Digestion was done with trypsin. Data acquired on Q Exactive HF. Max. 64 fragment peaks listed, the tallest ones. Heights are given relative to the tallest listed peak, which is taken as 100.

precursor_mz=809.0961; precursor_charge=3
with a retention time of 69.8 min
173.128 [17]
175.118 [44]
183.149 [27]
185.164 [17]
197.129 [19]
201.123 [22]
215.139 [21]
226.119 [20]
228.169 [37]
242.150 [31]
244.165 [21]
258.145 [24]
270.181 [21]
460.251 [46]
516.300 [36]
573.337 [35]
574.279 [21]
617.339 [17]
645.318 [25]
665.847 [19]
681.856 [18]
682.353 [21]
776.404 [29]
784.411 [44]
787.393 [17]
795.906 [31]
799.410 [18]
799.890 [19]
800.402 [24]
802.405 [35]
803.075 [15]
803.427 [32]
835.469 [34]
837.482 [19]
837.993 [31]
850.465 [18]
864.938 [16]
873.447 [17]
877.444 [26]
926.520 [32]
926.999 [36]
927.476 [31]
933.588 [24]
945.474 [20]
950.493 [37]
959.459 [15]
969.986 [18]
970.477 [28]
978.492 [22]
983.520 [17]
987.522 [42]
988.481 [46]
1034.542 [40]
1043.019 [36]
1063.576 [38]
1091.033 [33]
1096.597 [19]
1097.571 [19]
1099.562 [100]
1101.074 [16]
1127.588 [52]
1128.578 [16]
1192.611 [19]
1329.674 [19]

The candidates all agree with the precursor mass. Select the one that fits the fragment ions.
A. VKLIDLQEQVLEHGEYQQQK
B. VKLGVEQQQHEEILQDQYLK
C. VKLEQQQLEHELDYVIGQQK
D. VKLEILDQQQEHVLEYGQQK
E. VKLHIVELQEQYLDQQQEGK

C, that is, VKLEQQQLEHELDYVIGQQK.

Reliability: confident
Peak assignments: b2 (228.169) | y2-NH3 (258.145) | internal-VIG (270.181) | y4 (460.251) | y5 (573.337) | b10++ (617.339) | b11++ (681.856) | b11++ isotope (682.353) | b13-NH3++ (787.393) | b13++ (795.906) | precursor-NH3+++ (803.427) | y7 (835.469) | b14++ (877.444) | y8 (950.493) | y16-NH3++ (969.986) | y16++ (978.492) | b16++ (983.520) | y17++ (1043.019) | y9 (1063.576) | y18-NH3++ (1091.033) | b9 (1096.597) | y18++ (1099.562) | y10 (1192.611) | y11 (1329.674)